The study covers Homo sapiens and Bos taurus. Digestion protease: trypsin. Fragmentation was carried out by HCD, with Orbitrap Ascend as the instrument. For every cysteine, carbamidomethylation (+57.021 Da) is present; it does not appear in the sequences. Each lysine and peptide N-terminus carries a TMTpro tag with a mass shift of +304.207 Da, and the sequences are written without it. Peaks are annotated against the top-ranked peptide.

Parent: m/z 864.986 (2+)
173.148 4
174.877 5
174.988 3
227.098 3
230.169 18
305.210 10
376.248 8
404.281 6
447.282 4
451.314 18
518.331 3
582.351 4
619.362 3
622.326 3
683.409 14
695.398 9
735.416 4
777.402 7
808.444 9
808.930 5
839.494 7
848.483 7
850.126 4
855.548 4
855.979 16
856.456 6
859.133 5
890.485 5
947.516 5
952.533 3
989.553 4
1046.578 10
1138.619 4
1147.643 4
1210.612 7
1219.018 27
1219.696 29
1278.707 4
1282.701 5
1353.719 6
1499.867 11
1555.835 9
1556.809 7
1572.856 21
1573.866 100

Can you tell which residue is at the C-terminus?
K = lysine.

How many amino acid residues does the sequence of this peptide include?
Length: 12 residues.

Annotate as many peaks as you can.
451.314,y(1) +K
582.351,y(2) +M
683.409,y(3) +T
839.494,y(5) +GV
1138.619,y(8) +GEL
1282.701,y(10) +GS
1353.719,y(11) +A
376.248,b(1) +A
447.282,b(2) +A
777.402,b(6)
890.485,b(7) +L
947.516,b(8) +G
1046.578,b(9) +V
1147.643,b(10) +T
855.979,parent-H2O^2+

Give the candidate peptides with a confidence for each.
AAGSGELGVTMK [0.99]

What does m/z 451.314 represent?
For m/z 451.314, the assignment is y(1): the last residue (K), charge 1+.

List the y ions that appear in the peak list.
y1, y2, y3, y5, y8, y10 and y11.

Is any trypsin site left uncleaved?
No.

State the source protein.
Filamin-B (FLNB, O75369, Homo sapiens), residues 481 to 492.